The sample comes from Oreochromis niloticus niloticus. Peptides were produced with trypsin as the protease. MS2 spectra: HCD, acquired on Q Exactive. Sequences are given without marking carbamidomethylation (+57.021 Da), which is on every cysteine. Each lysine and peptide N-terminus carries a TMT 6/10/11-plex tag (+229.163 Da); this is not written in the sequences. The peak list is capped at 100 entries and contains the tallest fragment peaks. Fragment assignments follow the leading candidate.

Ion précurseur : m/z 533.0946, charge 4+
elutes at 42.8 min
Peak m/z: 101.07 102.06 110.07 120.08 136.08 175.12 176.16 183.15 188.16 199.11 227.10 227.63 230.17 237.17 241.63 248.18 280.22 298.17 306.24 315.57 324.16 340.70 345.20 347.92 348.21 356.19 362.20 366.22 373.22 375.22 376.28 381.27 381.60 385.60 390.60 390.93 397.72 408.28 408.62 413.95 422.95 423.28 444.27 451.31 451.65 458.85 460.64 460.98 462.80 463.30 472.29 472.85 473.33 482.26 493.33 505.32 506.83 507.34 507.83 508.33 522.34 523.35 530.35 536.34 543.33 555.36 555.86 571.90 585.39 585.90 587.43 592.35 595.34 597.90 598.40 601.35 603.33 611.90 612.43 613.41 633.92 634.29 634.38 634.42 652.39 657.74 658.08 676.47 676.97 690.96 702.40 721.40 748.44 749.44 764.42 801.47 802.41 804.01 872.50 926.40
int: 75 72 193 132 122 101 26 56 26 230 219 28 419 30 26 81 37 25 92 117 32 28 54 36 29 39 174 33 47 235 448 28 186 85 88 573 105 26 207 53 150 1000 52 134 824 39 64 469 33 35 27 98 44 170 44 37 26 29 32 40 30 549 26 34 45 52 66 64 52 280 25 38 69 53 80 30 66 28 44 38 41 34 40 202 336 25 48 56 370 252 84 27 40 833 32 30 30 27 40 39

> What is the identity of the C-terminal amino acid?
Lysine, written K.

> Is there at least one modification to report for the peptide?
Modifications to report: none.

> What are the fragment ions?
[(102.06, "imm. E"), (120.08, "imm. F"), (199.11, "internal PE-CO"), (227.10, "internal PE"), (230.17, "intact tag"), (315.57, "b2^3"), (324.16, "internal PEP"), (347.92, "b3^3"), (366.22, "y4-H2O^2"), (375.22, "y4^2"), (376.28, "y1"), (390.93, "b4^3"), (423.28, "b5^3"), (460.98, "b6^3"), (472.85, "b2^2"), (493.33, "b7^3"), (523.35, "y2"), (536.34, "b8^3"), (585.90, "b4^2"), (587.43, "b1"), (634.38, "y3-H2O"), (634.42, "b5^2"), (652.39, "y3"), (690.96, "b6^2"), (749.44, "y4"), (804.01, "b8^2")]

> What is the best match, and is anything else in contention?
1. KKPEPIPEFK (confident, 99%)

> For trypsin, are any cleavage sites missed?
1 altogether: after K1.

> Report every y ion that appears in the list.
y1, y2, y3 and y4.

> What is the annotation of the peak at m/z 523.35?
The ion at m/z 523.35 is y2, corresponding to the last 2 residues (FK), charge 1+.

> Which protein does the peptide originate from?
NADPH--cytochrome P450 reductase (POR, I3KIU5), residues 49 to 58.